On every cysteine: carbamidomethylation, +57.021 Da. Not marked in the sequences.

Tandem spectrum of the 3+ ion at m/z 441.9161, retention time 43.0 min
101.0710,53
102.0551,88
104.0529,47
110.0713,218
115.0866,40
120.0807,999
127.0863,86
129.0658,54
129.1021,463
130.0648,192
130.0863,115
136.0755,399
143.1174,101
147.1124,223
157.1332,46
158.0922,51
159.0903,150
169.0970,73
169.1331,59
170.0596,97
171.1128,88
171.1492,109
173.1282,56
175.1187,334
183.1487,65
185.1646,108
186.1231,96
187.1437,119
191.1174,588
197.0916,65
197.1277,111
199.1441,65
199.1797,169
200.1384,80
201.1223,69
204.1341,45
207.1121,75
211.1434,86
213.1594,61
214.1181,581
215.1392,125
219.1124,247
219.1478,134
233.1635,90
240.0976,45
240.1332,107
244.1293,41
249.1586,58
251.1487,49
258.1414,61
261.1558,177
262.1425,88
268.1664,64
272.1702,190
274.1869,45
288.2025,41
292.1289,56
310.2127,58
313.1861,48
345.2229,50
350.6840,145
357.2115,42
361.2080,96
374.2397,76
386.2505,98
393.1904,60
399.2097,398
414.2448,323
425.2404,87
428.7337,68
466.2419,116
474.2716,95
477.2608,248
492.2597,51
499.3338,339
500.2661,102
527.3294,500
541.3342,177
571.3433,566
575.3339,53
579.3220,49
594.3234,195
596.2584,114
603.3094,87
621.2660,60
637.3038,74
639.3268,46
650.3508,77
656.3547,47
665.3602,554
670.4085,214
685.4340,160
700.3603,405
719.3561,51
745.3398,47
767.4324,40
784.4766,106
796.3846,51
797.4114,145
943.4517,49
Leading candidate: RGSLIPPEELGR
Estimated probability: 0.99
PTMs: none; Molecular formula: C57H98N18O18; Intensity explained: 20%; Observed mass: 1322.726 Da; Order taken from the database: R1-L4, L10-G11
Matched peaks: imm. E at 102.0551, y1-NH3 at 158.0922, y1 at 175.1187, y3 at 345.2229, y6 2+ at 350.6840, a4 at 386.2505, y7 2+ at 399.2097, b4 at 414.2448, a5 at 499.3338, b5 at 527.3294, y5 at 603.3094, y6 at 700.3603, y7 at 797.4114
Probably mixed in: AFAGYLGGK, charge 2, m/z 442.24; its peaks: y1 at 147.1124, y2 at 204.1341, b2 at 219.1124, y3 at 261.1558, y4 at 374.2397, y6 at 594.3234, y7 at 665.3602

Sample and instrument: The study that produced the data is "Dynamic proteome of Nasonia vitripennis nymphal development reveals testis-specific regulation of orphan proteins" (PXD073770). The sample originates from Nasonia vitripennis. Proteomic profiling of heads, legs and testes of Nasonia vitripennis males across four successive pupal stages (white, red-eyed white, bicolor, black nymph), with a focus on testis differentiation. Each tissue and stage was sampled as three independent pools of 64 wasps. Digested with trypsin. Acquisition was done on Q Exactive HF.